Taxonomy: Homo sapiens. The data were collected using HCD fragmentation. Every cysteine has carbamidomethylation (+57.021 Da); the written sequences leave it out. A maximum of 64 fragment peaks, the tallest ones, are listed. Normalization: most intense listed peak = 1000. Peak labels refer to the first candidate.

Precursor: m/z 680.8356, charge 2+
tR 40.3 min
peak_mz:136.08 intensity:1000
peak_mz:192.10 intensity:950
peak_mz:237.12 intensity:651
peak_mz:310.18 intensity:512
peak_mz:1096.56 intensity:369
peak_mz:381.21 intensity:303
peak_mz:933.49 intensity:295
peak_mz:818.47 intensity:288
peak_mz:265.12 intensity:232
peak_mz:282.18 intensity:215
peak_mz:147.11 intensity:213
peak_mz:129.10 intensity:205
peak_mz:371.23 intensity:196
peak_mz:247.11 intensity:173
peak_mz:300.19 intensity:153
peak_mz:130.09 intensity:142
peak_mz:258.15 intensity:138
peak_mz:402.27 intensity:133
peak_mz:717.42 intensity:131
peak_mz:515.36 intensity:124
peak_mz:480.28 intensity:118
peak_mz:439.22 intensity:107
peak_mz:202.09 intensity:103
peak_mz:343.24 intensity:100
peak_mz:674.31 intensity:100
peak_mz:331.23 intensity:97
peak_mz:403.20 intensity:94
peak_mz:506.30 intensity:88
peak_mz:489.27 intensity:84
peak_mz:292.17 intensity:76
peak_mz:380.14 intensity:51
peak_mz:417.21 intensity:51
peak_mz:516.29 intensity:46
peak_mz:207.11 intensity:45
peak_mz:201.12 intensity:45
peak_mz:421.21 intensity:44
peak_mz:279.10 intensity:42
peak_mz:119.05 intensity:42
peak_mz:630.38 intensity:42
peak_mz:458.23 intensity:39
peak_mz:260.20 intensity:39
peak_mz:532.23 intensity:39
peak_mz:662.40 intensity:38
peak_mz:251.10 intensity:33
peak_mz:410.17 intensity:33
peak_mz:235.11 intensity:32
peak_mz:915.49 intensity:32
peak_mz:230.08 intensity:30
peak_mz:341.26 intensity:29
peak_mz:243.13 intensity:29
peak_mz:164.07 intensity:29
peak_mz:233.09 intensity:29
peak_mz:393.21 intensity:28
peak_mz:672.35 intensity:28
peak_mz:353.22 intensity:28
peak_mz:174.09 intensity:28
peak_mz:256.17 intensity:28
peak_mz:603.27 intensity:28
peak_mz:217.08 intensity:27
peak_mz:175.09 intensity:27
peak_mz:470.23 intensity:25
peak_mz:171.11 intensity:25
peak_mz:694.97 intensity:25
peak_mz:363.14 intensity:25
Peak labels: y1 at 147.11, y2 at 260.20, y3 at 331.23, y4 at 402.27, y5 at 515.36, y6 at 630.38, y7 at 717.42, y8 at 818.47, y9 at 933.49, y10 at 1096.56, b2 at 265.12, y1-H2O at 129.10, y1-NH3 at 130.09, y9-H2O at 915.49, b2-H2O at 247.11, b3-H2O at 410.17, a2 at 237.12, internal DT at 217.08, internal YD-CO at 251.10, internal LAA at 256.17, internal YD at 279.10, internal TYD at 380.14, immonium Y at 136.08
Candidates, best first: {"YTYDTSDLAAIK": "confident, 99%"}
Modifications: none | Molecular formula: C61H93N13O22 | Theoretical neutral mass: 1359.6558 Da | Bonds covered: 10 of 11 | Source protein: Arginine--tRNA ligase, cytoplasmic (RARS1, P54136) | Species: Homo sapiens | Residues the ladder does not order: Y1-T2